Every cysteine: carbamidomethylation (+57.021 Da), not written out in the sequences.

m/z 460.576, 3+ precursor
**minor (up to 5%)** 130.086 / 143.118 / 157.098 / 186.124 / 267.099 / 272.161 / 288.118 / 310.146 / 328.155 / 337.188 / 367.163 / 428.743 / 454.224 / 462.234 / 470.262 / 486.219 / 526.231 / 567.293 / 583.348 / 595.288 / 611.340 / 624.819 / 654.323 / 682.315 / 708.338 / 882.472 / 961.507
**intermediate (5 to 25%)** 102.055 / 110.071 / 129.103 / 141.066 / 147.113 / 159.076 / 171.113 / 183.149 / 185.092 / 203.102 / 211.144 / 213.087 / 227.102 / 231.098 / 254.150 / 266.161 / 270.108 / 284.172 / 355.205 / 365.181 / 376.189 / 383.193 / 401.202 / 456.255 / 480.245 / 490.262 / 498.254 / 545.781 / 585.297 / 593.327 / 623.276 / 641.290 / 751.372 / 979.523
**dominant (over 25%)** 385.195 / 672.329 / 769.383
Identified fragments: 147.113 y1+ +K, 284.172 y2+ +H, 355.205 y3+ +A, 456.255 y4+ +T, 585.297 y5+ +E, 672.329 y6+ +S, 769.383 y7+ +P, 385.195 y7++, 882.472 y8+ +L, 979.523 y9+ +P, 490.262 y9++, 171.113 b2+ +LG, 272.161 b3+ +T, 401.202 b4+ +E, 498.254 b5+ +P, 611.340 b6+ +L, 129.103 y1-H2O+, 130.086 y1-NH3+, 266.161 y2-H2O+, 567.293 y5-H2O+, 654.323 y6-H2O+, 328.155 y6-NH3++, 751.372 y7-H2O+, 376.189 y7-H2O++, 961.507 y9-H2O+, 545.781 y10-H2O++, 624.819 y12-H2O++, 254.150 b3-H2O+, 383.193 b4-H2O+, 480.245 b5-H2O+, 593.327 b6-H2O+, 143.118 a2+, 470.262 a5+, 583.348 a6+, 141.066 int. GT-H2O, 157.098 int. PS-CO, 159.076 int. GT, 183.149 int. PL-CO, 185.092 int. PS, 203.102 int. TE-CO, 211.144 int. PL, 213.087 int. TE-H2O, 227.102 int. EP, 231.098 int. TE, 270.108 int. GTE-H2O, 288.118 int. GTE, 486.219 int. PSETA, 623.276 int. PSETAH, 102.055 E immonium, 110.071 H immonium
Rank 1: LGTEPLPSETAHK (0.99)
Formula: C60H98N16O21
Monoisotopic mass: 1378.7092 Da
Explained intensity: 91%
Bond coverage: 11 of 12
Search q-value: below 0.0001
Order not shown by the fragments: L1-G2

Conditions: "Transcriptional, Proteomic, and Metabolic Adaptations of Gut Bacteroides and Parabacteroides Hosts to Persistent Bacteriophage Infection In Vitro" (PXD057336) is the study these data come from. The digest was prepared with trypsin. Fragmentation was carried out by HCD, with Orbitrap Exploris 480 as the instrument.